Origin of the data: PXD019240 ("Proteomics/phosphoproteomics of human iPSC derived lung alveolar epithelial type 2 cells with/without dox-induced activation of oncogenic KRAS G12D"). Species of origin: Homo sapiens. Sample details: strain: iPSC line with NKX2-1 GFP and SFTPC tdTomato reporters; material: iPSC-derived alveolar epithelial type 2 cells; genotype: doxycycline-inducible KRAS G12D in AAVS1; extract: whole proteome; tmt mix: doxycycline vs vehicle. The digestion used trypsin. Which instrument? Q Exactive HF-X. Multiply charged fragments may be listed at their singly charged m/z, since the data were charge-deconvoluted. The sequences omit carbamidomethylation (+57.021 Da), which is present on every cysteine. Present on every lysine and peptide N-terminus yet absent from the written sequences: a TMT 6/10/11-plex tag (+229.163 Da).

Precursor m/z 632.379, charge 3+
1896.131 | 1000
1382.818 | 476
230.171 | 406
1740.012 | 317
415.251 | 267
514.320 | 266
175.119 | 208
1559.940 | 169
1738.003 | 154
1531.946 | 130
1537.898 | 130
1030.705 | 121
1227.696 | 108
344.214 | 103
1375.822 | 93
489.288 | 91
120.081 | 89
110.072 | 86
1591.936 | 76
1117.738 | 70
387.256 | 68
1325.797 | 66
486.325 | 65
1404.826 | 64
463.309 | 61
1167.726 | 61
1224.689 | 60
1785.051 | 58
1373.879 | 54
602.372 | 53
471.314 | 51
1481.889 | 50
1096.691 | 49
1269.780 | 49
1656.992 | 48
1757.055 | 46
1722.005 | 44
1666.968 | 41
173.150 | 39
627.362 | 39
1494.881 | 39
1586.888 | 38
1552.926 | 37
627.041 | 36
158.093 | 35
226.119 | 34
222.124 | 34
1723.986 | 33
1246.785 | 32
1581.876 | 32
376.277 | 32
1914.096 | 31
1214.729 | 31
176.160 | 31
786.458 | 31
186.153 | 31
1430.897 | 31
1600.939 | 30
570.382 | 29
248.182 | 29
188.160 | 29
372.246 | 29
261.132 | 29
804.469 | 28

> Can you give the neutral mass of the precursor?
1894.115 Da [(m/z − 1.00728) × 3].

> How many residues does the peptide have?
15 amino acid residues.

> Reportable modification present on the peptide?
No, none.

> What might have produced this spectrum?
NAVPAGKATGPNLAR (confidence 0.99)

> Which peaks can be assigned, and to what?
175.119 -> y1, 627.362 -> y6, 344.214 -> b1, 415.251 -> b2, 514.320 -> b3, 1096.691 -> b7, 1167.726 -> b8, 1325.797 -> b10, 158.093 -> y1-NH3, 387.256 -> a2, 486.325 -> a3, 226.119 -> int. PAG, 230.171 -> intact tag